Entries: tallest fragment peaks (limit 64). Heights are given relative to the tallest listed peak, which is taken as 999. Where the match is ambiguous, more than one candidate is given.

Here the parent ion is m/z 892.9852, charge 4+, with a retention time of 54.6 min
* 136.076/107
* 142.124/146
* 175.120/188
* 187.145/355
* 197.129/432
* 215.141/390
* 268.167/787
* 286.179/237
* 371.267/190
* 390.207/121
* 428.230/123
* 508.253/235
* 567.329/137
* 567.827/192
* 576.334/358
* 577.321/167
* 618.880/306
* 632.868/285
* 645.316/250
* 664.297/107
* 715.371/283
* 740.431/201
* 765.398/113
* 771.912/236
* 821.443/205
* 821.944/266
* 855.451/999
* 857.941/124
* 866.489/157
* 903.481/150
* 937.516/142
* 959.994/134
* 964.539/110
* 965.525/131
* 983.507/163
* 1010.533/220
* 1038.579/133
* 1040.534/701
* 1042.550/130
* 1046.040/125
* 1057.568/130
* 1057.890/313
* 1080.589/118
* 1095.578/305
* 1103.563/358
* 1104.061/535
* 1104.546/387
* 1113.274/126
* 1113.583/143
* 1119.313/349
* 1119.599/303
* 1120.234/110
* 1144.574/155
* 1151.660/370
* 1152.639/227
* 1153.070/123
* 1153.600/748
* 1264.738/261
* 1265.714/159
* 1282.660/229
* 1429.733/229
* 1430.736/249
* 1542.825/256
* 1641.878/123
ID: LTAIGQRPISNIVDATNYVLFELGQPLHAFDR [0.99]
Molecular formula: C162H254N44O47 | Theoretical neutral mass: 3567.8838 Da | Precursor mass error: +7.8 ppm | Share of listed intensity explained: 73% | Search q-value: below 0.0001 | Source protein: Phenylalanine--tRNA ligase beta subunit (pheT, A0A4V0YR52) | Position in protein: 240-271
Fragment ions: 136.076 = Imm-Y, 175.120 = y1, 187.145 = a2, 197.129 = b2-H2O, 215.141 = b2, 268.167 = b3-H2O, 286.179 = b3, 390.207 = int LFE, 428.230 = y7 2+, 508.253 = y4, 567.329 = b11-H2O 2+, 567.827 = b11-NH3 2+, 576.334 = b11 2+, 577.321 = y10 2+, 632.868 = b12 2+, 645.316 = y5, 715.371 = y12 2+, 740.431 = b7, 771.912 = y13 2+, 821.443 = y14 2+, 821.944 = y14 2+ iso1, 855.451 = y7, 959.994 = y16 2+, 964.539 = b18 2+, 983.507 = y8, 1010.533 = y17 2+, 1040.534 = y9, 1046.040 = y18 2+, 1057.568 = y28 3+, 1103.563 = y19 2+, 1104.061 = y19 2+ iso1, 1144.574 = y20-NH3 2+, 1151.660 = b11, 1153.070 = y20 2+, 1153.600 = y10, 1264.738 = b12, 1282.660 = y11, 1429.733 = y12, 1430.736 = y12 iso1, 1542.825 = y13, 1641.878 = y14

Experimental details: The sample: material: cells; genotype: wild type; treatment: electron donor: ethanol; dose: 20 mM; medium: sulfate basal medium with cobalt and vitamin B12; time: mid-exponential phase. The protease used was trypsin. Instrument used: Orbitrap Exploris 480. Fragmentation used: HCD.